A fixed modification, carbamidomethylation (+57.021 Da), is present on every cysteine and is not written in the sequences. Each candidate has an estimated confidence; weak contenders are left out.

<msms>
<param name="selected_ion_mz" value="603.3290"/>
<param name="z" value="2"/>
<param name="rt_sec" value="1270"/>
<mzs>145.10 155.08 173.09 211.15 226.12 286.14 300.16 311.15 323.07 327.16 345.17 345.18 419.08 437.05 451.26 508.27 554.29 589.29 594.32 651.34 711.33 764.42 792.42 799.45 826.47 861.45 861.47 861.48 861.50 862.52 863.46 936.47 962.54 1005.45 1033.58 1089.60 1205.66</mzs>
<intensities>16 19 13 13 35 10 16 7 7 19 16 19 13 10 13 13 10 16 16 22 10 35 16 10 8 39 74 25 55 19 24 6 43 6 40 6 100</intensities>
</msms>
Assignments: 451.26 -> y3, 651.34 -> y5, 764.42 -> y6, 861.48 -> y7, 962.54 -> y8, 1033.58 -> y9, 173.09 -> b2, 345.18 -> b4, 508.27 -> y9-H2O++, 226.12 -> b3-H2O, 327.16 -> b4-H2O, 145.10 -> a2, 594.32 -> prec-H2O++, 1205.66 -> prec
Peptide matches:
- ATATPLAEYLR	high
Modifications: none; Theoretical neutral mass: 1204.6452 Da; Bond coverage: 6 of 10; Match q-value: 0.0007; Order taken from the database: A1-T2, A7-E8, Y9-R11

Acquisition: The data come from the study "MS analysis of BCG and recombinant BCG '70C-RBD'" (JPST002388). The study checks expression of a recombinant fusion protein (MPB70 C-terminal region with the SARS-CoV-2 spike receptor-binding domain) in Mycobacterium bovis BCG. Culture filtrate and cell lysate of parental BCG and recombinant BCG 70C-RBD were separated by SDS-PAGE, and bands near 40 and 60 kDa were analysed by LC-MS/MS. Recorded for this sample: organism: Mycobacterium bovis BCG; medium: Sauton medium; extract: SDS-PAGE gel band, in-gel trypsin digest. Peptides were produced with trypsin as the protease. MS used: TripleTOF 5600.